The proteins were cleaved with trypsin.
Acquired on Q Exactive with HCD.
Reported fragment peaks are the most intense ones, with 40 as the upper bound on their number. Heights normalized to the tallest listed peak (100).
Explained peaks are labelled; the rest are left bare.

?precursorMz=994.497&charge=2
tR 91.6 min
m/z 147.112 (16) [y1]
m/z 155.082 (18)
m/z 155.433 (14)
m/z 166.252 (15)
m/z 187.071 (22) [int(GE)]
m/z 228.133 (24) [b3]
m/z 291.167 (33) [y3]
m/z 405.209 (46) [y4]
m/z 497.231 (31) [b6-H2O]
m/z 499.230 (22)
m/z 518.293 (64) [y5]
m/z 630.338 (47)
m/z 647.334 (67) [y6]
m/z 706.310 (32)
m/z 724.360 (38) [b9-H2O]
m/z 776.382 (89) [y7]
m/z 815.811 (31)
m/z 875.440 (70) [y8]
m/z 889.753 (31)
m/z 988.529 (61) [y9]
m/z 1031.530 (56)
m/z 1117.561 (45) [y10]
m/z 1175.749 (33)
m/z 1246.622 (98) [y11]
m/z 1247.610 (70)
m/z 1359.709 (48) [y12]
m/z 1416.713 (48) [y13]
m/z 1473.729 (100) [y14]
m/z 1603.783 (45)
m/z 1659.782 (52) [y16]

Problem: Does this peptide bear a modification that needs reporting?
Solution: None to report.

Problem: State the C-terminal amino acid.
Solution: Lysine, written K.

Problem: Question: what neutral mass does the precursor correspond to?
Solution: The value is 1986.979 Da, the product of (m/z − 1.00728) and 2.

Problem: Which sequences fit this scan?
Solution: VAGTGEGGLEELVEELNSGK (99%)

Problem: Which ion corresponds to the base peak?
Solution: Identity of m/z 1473.729: y14 - the last 14 residues (GGLEELVEELNSGK), charge 1+.

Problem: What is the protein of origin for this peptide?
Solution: Drebrin-like protein (Dbnl, Q62418), residues 42 to 61.